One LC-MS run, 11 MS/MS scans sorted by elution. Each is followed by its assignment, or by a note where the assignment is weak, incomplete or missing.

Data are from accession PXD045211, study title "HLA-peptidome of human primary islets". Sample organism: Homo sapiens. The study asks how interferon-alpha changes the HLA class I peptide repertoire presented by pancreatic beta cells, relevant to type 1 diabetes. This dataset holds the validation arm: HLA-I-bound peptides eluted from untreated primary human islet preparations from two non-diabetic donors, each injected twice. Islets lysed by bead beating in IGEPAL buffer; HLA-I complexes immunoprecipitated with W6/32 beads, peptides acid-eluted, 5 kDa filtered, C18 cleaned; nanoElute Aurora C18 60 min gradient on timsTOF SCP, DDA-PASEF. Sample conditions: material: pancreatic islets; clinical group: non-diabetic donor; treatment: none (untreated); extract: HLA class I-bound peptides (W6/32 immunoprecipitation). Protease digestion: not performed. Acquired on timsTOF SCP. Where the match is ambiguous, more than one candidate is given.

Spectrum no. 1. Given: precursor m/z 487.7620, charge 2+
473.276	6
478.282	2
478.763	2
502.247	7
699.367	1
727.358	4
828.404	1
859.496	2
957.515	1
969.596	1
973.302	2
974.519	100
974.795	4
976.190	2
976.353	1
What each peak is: 473.276 is y4, 502.247 is b4, 727.358 is b6 +PQ, 828.404 is b7 +T, 699.367 is a6, 478.763 is parent-H2O^2, 974.519 is parent
ID: VMRDPQTK
Certainty: 0.90
Modified residues: none
Monoisotopic mass: 973.5015 Da
Matched intensity: 89%
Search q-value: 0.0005

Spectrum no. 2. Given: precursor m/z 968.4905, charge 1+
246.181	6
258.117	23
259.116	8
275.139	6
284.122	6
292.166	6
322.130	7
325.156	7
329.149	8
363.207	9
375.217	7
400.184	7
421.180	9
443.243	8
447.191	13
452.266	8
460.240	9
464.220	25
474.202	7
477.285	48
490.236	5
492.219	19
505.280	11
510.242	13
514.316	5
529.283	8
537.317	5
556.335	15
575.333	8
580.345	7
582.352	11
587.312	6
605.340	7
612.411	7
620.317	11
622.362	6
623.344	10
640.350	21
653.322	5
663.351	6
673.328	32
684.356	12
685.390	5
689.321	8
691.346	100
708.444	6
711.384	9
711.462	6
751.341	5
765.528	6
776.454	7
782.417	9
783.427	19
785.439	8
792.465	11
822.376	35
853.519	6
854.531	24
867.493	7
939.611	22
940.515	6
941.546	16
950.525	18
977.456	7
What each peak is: 477.285 is y4, 640.350 is y5 +Y, 711.384 is y6 +A, 782.417 is y7 +A, 258.117 is b3 +ADA, 329.149 is b4 +A, 492.219 is b5 +Y, 620.317 is b6 +K, 691.346 is b7 +A, 822.376 is b8 +M, 623.344 is y5-NH3, 474.202 is b5-H2O, 673.328 is b7-H2O, 464.220 is a5, 663.351 is a7, 292.166 is internal YK, 363.207 is internal AYK, 421.180 is internal DAAY, 259.116 is b3 isotope
ID: ADAAYKAMK
Certainty: 0.99
Modified residues: none
Monoisotopic mass: 967.4797 Da
Matched intensity: 50%
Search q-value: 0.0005

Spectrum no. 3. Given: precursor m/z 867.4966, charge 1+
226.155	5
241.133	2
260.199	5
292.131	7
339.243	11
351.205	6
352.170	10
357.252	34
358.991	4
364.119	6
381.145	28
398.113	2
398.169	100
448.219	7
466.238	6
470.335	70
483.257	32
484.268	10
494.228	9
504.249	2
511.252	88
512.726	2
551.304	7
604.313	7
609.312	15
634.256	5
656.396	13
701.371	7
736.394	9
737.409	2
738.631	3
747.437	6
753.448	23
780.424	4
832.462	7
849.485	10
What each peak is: 260.199 is y2 +KL, 357.252 is y3 +P, 470.335 is y4 +L, 656.396 is y6 +AD, 753.448 is y7 +P, 398.169 is b4, 511.252 is b5 +L, 736.394 is b7 +PK, 339.243 is y3-H2O, 381.145 is b4-NH3, 494.228 is b5-NH3, 483.257 is a5, 849.485 is parent-H2O, 226.155 is internal PK, 484.268 is a5 isotope, 737.409 is b7 isotope
ID: NPADLPKL
Certainty: 0.99
Modified residues: none
Monoisotopic mass: 866.4862 Da
Matched intensity: 80%
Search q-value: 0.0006

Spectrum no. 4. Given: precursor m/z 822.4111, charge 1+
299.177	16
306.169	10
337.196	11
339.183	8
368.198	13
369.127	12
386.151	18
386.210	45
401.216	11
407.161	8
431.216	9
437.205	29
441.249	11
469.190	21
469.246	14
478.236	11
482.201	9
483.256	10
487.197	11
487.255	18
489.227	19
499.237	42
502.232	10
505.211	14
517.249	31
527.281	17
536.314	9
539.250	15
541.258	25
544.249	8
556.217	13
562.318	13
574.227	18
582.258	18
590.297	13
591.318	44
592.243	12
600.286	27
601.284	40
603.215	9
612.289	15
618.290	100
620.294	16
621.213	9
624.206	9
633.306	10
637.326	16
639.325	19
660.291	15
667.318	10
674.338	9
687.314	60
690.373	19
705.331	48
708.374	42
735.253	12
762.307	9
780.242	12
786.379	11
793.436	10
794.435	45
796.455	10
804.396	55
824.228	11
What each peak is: 306.169 is y3 +TSV, 437.205 is y4 +M, 637.326 is y6 +IS, 299.177 is b3 +GQI, 386.210 is b4 +S, 517.249 is b5 +M, 618.290 is b6 +T, 705.331 is b7 +S, 368.198 is b4-H2O, 499.237 is b5-H2O, 600.286 is b6-H2O, 601.284 is b6-NH3, 687.314 is b7-H2O, 590.297 is a6, 804.396 is parent-H2O, 407.161 is internal SMTS
ID: GQISMTSV
Certainty: 0.99
Modified residues: none
Monoisotopic mass: 821.3953 Da
Matched intensity: 44%
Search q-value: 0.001

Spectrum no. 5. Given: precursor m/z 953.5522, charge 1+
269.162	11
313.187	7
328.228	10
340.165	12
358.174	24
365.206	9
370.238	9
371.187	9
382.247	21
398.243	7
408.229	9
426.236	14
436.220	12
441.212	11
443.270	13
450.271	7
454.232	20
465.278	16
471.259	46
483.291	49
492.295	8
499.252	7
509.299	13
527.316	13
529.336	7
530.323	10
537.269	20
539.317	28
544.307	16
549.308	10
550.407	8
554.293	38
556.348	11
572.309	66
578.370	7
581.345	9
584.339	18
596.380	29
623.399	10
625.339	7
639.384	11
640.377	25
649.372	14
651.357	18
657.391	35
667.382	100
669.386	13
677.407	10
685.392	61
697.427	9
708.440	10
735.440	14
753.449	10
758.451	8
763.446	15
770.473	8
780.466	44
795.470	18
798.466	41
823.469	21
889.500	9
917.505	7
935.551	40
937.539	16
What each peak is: 269.162 is y2 +LH, 382.247 is y3 +L, 483.291 is y4 +T, 596.380 is y5 +I, 358.174 is b3 +DKN, 471.259 is b4 +I, 572.309 is b5 +T, 685.392 is b6 +L, 465.278 is y4-H2O, 578.370 is y5-H2O, 454.232 is b4-NH3, 554.293 is b5-H2O, 667.382 is b6-H2O, 780.466 is b7-H2O, 443.270 is a4, 544.307 is a5, 657.391 is a6, 328.228 is internal ITL
ID: DKNITLLH
Certainty: 0.80
Not ruled out: GTAQLTLLH, 0.05
More than one sequence is compatible with the scan.

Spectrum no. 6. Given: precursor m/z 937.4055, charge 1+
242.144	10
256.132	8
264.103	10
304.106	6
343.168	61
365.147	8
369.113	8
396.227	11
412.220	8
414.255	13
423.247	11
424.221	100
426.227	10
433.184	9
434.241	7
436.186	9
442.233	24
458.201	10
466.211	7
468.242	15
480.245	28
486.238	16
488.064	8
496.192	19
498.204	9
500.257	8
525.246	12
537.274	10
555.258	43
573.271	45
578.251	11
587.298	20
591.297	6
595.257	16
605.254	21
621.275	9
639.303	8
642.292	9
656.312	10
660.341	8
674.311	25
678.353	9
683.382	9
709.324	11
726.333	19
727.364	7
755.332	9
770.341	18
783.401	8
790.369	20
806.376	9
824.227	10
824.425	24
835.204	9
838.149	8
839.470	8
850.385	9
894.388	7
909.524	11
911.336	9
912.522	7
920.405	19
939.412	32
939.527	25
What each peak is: 264.103 is y2 +NM, 365.147 is y3 +T, 496.192 is y4 +M, 595.257 is y5 +V, 850.385 is y8 +PAS, 256.132 is b3 +SPA, 343.168 is b4 +S, 442.233 is b5 +V, 573.271 is b6 +M, 674.311 is b7 +T, 578.251 is y5-NH3, 424.221 is b5-H2O, 555.258 is b6-H2O, 656.312 is b7-H2O, 770.341 is b8-H2O, 920.405 is parent-NH3, 486.238 is internal PASVM, 587.298 is internal PASVMT
ID: SPASVMTNM
Certainty: 0.90
Modified residues: none
Monoisotopic mass: 936.4045 Da
Matched intensity: 47%
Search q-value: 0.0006

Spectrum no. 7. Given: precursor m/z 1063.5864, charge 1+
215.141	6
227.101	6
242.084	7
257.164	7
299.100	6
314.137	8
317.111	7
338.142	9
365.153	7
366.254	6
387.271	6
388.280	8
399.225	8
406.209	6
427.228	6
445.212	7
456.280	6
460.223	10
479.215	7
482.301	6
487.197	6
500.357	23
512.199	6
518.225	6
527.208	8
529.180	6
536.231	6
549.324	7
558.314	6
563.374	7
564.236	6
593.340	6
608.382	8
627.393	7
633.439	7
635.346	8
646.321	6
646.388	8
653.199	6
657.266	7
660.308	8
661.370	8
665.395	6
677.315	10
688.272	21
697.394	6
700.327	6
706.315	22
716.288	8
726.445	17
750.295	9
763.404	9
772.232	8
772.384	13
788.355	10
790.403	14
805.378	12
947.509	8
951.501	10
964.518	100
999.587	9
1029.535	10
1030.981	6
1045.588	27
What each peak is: 387.271 is y3 +LRV, 500.357 is y4 +I, 726.445 is y6 +PE, 338.142 is b3 +YSS, 564.236 is b5 +PE, 677.315 is b6 +I, 790.403 is b7 +L, 772.384 is b7-H2O, 536.231 is a5, 1045.588 is parent-H2O
ID: YSSPEILRV
Certainty: 0.99
Modified residues: none
Monoisotopic mass: 1062.5710 Da
Matched intensity: 21%
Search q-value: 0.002

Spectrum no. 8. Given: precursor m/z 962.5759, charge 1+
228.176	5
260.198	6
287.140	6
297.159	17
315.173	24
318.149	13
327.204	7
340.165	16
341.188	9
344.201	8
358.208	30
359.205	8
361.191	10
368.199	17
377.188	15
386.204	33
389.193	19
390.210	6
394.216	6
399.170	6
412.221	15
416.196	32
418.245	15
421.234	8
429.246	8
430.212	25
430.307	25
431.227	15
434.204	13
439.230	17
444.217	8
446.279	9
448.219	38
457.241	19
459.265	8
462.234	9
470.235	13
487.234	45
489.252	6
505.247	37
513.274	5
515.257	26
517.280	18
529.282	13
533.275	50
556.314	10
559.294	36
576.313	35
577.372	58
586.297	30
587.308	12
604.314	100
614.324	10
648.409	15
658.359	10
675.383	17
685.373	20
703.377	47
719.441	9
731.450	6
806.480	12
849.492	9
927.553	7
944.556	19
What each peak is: 260.198 is y2 +KL, 430.307 is y4 +AV, 577.372 is y5 +F, 648.409 is y6 +A, 719.441 is y7 +A, 806.480 is y8 +S, 315.173 is b4, 386.204 is b5 +A, 533.275 is b6 +F, 604.314 is b7 +A, 703.377 is b8 +V, 368.199 is b5-H2O, 515.257 is b6-H2O, 586.297 is b7-H2O, 685.373 is b8-H2O, 358.208 is a5, 576.313 is a7, 675.383 is a8, 944.556 is parent-H2O, 228.176 is internal VK, 361.191 is internal AAFA, 377.188 is internal SAAF, 446.279 is internal FAVK, 359.205 is a5 isotope, 587.308 is b7-H2O isotope
ID: GVSAAFAVKL
Certainty: 0.99
Modified residues: none
Monoisotopic mass: 961.5597 Da
Matched intensity: 53%
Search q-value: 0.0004

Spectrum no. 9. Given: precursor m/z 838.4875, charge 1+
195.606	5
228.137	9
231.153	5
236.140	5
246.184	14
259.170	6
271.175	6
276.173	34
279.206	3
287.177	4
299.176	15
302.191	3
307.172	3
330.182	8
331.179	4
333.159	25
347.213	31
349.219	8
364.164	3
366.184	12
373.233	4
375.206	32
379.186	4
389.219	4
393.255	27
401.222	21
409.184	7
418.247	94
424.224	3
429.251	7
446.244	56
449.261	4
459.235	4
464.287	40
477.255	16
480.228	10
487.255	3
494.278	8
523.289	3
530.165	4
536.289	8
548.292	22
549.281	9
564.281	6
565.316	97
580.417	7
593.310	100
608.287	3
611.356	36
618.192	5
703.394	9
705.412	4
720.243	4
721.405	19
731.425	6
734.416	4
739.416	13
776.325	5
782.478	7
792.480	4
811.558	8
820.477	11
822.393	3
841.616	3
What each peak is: 246.184 is y2 +KV, 393.255 is y3 +F, 464.287 is y4 +A, 611.356 is y5 +F, 228.137 is b3 +GGI, 375.206 is b4 +F, 446.244 is b5 +A, 593.310 is b6 +F, 721.405 is b7 +K, 703.394 is b7-H2O, 347.213 is a4, 418.247 is a5, 565.316 is a6, 820.477 is parent-H2O, 366.184 is internal FAF, 389.219 is internal GIFA, 494.278 is internal FAFK
ID: GGIFAFKV
Certainty: 0.99
Modified residues: none
Monoisotopic mass: 837.4749 Da
Matched intensity: 63%
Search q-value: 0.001

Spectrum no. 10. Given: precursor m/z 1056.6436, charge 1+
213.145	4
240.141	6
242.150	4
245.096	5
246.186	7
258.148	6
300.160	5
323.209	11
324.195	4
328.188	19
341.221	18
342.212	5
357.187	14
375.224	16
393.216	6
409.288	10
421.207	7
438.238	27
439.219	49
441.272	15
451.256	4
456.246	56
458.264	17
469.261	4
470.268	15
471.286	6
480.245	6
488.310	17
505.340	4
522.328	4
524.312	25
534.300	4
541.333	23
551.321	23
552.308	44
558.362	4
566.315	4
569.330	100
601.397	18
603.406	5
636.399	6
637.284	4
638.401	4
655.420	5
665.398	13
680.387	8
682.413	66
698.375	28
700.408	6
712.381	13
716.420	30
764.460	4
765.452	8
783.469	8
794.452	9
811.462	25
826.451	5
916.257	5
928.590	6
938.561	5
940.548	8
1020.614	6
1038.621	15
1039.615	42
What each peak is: 246.186 is y2 +KV, 375.224 is y3 +E, 488.310 is y4 +I, 601.397 is y5 +I, 716.420 is y6 +D, 928.590 is y8 +LV, 242.150 is b2 +QL, 341.221 is b3 +V, 456.246 is b4 +D, 569.330 is b5 +I, 682.413 is b6 +I, 811.462 is b7 +E, 471.286 is y4-NH3, 438.238 is b4-H2O, 439.219 is b4-NH3, 551.321 is b5-H2O, 552.308 is b5-NH3, 665.398 is b6-NH3, 541.333 is a5, 783.469 is a7, 1038.621 is parent-H2O, 1039.615 is parent-NH3, 258.148 is internal EK, 328.188 is internal LVD, 441.272 is internal LVDI
ID: QLVDIIEKV
Certainty: 0.99
Modified residues: none
Monoisotopic mass: 1055.6227 Da
Matched intensity: 69%
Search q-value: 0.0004

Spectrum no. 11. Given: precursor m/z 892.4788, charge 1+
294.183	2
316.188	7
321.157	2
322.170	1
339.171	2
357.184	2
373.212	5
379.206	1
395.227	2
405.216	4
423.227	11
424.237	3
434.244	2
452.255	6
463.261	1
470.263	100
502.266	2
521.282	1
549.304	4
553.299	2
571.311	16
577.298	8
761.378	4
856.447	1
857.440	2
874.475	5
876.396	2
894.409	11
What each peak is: 316.188 is y3 +PSI, 373.212 is y4 +G, 470.263 is y5 +P, 571.311 is y6 +T, 322.170 is b3 +[Gln->pyro-Glu]-QPI, 423.227 is b4 +T, 577.298 is b6 +PG, 761.378 is b8 +PS, 452.255 is y5-H2O, 553.299 is y6-H2O, 405.216 is b4-H2O, 502.266 is b5-H2O, 294.183 is a3, 395.227 is a4, 549.304 is a6, 874.475 is parent-H2O, 339.171 is internal PGPS, 424.237 is b4 isotope
ID: [Gln->pyro-Glu]-QPITPGPSI
Certainty: 0.99
Modified residues: cyclisation to pyroglutamate on the N-terminus
Monoisotopic mass: 891.4702 Da
Matched intensity: 88%
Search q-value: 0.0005